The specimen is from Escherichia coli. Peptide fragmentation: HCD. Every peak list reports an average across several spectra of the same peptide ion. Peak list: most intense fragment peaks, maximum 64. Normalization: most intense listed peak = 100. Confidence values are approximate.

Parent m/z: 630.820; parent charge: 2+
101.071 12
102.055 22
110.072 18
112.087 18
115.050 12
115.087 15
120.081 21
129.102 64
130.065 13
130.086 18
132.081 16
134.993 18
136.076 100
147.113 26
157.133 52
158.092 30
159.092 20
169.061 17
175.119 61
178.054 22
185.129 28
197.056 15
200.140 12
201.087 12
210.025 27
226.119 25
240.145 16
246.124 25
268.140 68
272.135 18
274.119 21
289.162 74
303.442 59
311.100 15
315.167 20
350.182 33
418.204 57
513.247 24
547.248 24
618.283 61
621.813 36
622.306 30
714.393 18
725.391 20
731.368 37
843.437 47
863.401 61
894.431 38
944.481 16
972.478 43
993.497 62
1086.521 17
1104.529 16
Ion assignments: 102.055: imm(E) | 112.087: imm(R-NH3) | 115.050: GG internal | 136.076: imm(Y) | 157.133: LA-CO internal | 158.092: y1-NH3 | 175.119: y1 | 185.129: LA internal | 201.087: AE internal | 240.145: a2 | 268.140: b2 | 272.135: y3-NH3 | 289.162: y3 | 350.182: b3-NH3 | 418.204: y4 | 513.247: b4-NH3 | 547.248: y5 | 618.283: y6 | 621.813: precursor-H2O++ | 622.306: precursor-NH3++ | 714.393: b6 | 731.368: y7 | 843.437: b7 | 894.431: y8 | 944.481: a8 | 972.478: b8 | 993.497: y9 | 1086.521: b10
Rank 1: E[Glu->pyro-Glu]RVYLAEEGGR
Reliability: high
Close rivals: nothing close
Modifications: cyclisation to pyroglutamate on E1; Theoretical neutral mass: 1259.6258 Da; Backbone bonds with an ion: 8 of 10; Protein match: Protease 7 (ompT, P09169); Order not shown by the fragments: E1-R2